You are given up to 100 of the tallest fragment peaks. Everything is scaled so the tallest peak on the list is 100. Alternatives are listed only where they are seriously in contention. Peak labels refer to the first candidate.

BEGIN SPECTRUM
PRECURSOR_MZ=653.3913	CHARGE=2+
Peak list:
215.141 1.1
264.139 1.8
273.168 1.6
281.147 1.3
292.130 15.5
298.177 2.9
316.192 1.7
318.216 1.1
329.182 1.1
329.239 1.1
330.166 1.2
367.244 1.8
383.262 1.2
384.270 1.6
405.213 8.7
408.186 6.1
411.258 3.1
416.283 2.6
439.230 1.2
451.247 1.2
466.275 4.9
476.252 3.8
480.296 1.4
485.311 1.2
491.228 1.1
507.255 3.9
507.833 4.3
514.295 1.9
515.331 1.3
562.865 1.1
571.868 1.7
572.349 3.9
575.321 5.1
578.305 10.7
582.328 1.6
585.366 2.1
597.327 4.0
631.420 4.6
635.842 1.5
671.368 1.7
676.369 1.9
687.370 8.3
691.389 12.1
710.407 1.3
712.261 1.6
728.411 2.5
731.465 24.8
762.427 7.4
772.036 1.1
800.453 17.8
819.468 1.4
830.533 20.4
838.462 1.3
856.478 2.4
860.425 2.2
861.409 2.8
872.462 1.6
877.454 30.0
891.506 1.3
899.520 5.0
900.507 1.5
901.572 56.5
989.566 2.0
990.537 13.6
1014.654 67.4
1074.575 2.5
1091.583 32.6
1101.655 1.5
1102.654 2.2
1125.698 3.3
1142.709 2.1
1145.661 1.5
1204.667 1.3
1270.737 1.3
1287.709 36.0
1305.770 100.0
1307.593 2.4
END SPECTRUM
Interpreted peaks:
  416.283 y4
  731.465 y6 +TK(hib)
  830.533 y7 +V
  901.572 y8 +A
  1014.654 y9 +I
  507.833 y9^2+
  1142.709 y10 +Q
  571.868 y10^2+
  292.130 b2 +YQ
  405.213 b3 +I
  476.252 b4 +A
  575.321 b5 +V
  676.369 b6 +T
  989.566 b8 +K(hib)V
  1102.654 b9 +L
  1125.698 y10-NH3
  562.865 y10-H2O^2+
  264.139 a2
  1305.770 parent
Top hit: YQIAVTK(hib)VLGK [fairly high]
Modifications: hydroxyisobutyrylation on K7
Monoisotopic mass: 1304.7704 Da
Precursor error: -1.8 ppm
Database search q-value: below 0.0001
Species: Mus musculus
Order taken from the database: G10-K11

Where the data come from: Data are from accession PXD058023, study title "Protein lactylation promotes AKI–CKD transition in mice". The sample analysed here came from Mus musculus. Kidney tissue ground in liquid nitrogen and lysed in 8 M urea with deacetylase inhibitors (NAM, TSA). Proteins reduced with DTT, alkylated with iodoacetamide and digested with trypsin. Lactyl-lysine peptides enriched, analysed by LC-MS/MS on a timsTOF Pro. Recorded for this sample: material: kidney. Proteolytic enzyme: trypsin. Measured on timsTOF Pro. These are deconvoluted peaks, so an ion of higher charge, the precursor included, can appear at its 1+ m/z.